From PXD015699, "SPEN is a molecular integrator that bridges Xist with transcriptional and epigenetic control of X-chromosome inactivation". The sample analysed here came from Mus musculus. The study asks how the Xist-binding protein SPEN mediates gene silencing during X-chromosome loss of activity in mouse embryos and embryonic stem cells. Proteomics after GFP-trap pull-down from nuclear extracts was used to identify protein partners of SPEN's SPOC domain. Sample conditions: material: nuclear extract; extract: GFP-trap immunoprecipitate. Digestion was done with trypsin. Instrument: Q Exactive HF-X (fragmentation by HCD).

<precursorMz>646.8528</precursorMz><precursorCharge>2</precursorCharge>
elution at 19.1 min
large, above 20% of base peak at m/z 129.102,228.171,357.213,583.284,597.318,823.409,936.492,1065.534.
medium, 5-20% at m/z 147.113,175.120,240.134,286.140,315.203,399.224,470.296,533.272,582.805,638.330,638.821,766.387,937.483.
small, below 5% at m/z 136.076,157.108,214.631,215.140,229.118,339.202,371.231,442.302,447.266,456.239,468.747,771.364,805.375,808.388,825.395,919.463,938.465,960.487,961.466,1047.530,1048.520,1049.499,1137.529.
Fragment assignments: 147.113 [y1 +K] | 447.266 [y4 +SGR] | 766.387 [y7 +STM] | 823.409 [y8 +G] | 936.492 [y9 +I] | 468.747 [y9^2] | 1065.534 [y10 +E] | 533.272 [y10^2] | 597.318 [y11^2 +K] | 228.171 [b2 +VK] | 357.213 [b3 +E] | 470.296 [b4 +I] | 129.102 [y1-18] | 919.463 [y9-17] | 1047.530 [y10-18] | 339.202 [b3-18] | 442.302 [a4] | 371.231 [int(KEI)]
Likeliest peptide: VKEIGSTMSGRK (confidence 99%)
Molecular formula: C53H97N17O18S
Monoisotopic mass: 1291.6918 Da
Explained intensity: 65%
Bonds covered: 7 of 11
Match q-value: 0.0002
Neutral mass: 1291.691 Da